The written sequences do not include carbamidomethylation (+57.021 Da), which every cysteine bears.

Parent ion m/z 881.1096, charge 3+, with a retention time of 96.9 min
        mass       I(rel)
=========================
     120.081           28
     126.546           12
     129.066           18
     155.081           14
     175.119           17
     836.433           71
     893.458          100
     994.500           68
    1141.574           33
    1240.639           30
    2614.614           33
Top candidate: AGAGDLLEDIALFDVFTGPQIGEHR - 90%
Modifications: none
Molecular formula: C118H181N31O38
Monoisotopic mass: 2640.3184 Da
Precursor mass error: -4.3 ppm
Protein: Phenylalanine--tRNA ligase beta subunit (pheT, P9WFU1)
Precursor neutral mass: 2640.307 Da
Residues whose order the peaks leave open: A1-G2, A3-D14, P19-H24
Peak identities: y8+ 893.458 | y7+ 836.433 | y9+ 994.500 | y10+ 1141.574 | y11+ 1240.639 | Imm-F 120.081 | b2+ 129.066 | y1+ 175.119 | int GP 155.081

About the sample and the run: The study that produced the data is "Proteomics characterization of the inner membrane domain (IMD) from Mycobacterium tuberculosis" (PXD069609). The biological source of the sample is Mycobacterium tuberculosis TBR27. Experimental condition: material: inner membrane domain fraction; medium: Middlebrook 7H9 with OADC. Protease for the digest: trypsin. The experiment used Q Exactive as its mass spectrometer.